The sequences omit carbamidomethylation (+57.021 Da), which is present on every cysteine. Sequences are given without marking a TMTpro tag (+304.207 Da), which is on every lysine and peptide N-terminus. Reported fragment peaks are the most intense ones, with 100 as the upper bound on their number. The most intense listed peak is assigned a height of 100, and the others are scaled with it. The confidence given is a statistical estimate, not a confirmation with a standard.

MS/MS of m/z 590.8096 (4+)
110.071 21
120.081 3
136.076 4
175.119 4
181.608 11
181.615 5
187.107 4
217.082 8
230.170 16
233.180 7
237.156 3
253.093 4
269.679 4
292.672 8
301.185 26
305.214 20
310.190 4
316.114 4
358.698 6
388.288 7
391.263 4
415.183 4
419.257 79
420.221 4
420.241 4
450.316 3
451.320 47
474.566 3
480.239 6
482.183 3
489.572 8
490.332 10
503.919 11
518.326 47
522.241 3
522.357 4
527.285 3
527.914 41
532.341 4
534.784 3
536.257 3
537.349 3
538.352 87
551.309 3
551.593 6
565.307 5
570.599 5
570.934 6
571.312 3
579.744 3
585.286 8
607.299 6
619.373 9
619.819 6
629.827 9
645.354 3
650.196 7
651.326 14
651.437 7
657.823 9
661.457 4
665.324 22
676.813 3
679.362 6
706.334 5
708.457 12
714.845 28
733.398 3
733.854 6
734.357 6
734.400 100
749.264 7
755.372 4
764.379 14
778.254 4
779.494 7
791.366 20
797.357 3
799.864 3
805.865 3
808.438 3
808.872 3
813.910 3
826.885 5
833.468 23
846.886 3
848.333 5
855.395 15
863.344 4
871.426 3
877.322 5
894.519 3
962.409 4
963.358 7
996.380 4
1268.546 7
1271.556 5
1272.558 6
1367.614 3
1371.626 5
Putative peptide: not identified
Observed mass: 2359.209 Da

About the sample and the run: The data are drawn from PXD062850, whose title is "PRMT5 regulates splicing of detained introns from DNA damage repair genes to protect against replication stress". The sample analysed here came from Homo sapiens. The sample: material: Merkel cell carcinoma cells. The proteins underwent trypsin digestion. Instrument: Orbitrap Eclipse, HCD.